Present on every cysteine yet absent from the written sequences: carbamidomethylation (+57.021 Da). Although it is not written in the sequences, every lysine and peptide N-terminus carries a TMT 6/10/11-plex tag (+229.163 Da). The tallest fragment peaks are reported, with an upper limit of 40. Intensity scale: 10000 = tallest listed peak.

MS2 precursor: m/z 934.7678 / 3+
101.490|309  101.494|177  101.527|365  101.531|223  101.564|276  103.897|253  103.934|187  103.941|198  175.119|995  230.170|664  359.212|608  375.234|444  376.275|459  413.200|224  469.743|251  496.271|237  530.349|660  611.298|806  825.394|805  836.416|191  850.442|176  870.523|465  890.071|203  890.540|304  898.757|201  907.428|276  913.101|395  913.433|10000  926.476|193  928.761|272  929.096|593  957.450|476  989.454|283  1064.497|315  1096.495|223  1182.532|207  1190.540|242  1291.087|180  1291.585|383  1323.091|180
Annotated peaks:
175.119: y1
375.234: y3
989.454: y19++
1096.495: y21++
359.212: b1
496.271: b2
611.298: b3
825.394: b5
413.200: b5++
469.743: b6++
957.450: y19-CH4SO++
1064.497: y21-CH4SO++
913.433: prec-CH4SO+++
928.761: prec-H2O+++
929.096: prec-NH3+++
230.170: whole tag
Peptide call: EHDVDILM[+15.9949]VGGGMGNCGAAFETVR, carrying a sodium ion in place of a proton (+21.982 Da) at an undetermined site
Confidence: 20%
Also possible: EHDVDILMVGGGM[+15.9949]GNCGAAFETVR plus a sodium ion in place of a proton (+21.982 Da), site not determined (prob. 20%); something unlisted (prob. 60%)

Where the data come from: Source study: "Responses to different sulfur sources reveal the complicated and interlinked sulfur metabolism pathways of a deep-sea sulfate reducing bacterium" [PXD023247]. The biological source of the sample is Oceanidesulfovibrio marinus. Recorded for this sample: run type: fraction series; strain: CS1; material: cells. Proteolysis: trypsin. Measured on Q Exactive Plus (HCD).